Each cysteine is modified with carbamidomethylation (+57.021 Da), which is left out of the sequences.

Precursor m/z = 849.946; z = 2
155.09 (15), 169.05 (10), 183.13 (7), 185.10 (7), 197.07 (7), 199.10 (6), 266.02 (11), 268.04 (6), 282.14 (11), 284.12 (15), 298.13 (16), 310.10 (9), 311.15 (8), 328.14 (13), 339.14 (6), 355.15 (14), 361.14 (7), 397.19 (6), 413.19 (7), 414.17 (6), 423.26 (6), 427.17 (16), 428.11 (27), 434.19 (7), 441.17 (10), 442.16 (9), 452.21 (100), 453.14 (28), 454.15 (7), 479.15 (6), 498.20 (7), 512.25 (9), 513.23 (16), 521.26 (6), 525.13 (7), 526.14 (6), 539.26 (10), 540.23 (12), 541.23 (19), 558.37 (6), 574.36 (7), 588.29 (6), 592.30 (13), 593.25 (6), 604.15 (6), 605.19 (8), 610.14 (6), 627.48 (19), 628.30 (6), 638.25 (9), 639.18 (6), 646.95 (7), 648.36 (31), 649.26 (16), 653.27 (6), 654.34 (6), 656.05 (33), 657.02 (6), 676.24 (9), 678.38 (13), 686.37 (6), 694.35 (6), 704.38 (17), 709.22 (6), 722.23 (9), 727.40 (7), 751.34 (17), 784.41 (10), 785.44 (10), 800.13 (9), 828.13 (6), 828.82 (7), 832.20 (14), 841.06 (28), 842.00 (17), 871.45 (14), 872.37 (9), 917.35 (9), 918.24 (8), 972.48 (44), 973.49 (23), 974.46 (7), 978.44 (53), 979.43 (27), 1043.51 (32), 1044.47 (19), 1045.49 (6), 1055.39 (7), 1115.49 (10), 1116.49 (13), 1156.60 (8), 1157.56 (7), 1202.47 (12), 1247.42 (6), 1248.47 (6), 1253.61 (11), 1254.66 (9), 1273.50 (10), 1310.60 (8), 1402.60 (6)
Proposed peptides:
- EGSDGPLATSK[Label:13C(6)15N(2)]PVPAEK[Label:13C(6)15N(2)]	0.99
Molecular formula: C60[13C]12H119N15[15N]4O27 | Calculated monoisotopic mass: 1697.8807 Da | Share of listed intensity explained: 47% | Cleavages seen: 13 of 16 | Source protein: Signal recognition particle receptor subunit alpha (SRPRA, P08240) | Position in protein: 175-191 | Taxon: Homo sapiens | Measured neutral mass: 1697.877 Da | Residues the ladder does not order: G2-D4, P12-V13
Matched peaks: 155.09 [y1] | 169.05 [b2-18] | 266.02 [y2-18] | 284.12 [y2] | 355.15 [y3] | 361.14 [a4] | 428.11 [b5-18] | 434.19 [y4-18] | 452.21 [y4] | 453.14 [y4 M+1] | 525.13 [b6-18] | 627.48 [y12^2+] | 638.25 [b7-18] | 648.36 [y6] | 649.26 [y6 M+1] | 656.05 [y13^2+] | 709.22 [b8-18] | 727.40 [b8] | 784.41 [y7] | 785.44 [y16^2+] | 841.06 [prec-18^2+] | 871.45 [y8] | 872.37 [y8 M+1] | 972.48 [y9] | 973.49 [y9 M+1] | 1043.51 [y10] | 1044.47 [y10 M+1] | 1156.60 [y11] | 1157.56 [y11 M+1] | 1253.61 [y12] | 1254.66 [y12 M+1]

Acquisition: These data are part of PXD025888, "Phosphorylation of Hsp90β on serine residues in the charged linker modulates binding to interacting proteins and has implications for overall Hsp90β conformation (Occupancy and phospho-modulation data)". Species sampled: Homo sapiens. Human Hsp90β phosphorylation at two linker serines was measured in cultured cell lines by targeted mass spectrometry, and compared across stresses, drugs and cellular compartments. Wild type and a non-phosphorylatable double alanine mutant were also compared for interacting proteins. The instrument was Orbitrap Fusion. The fragment scans are low resolution (about ±0.5 m/z).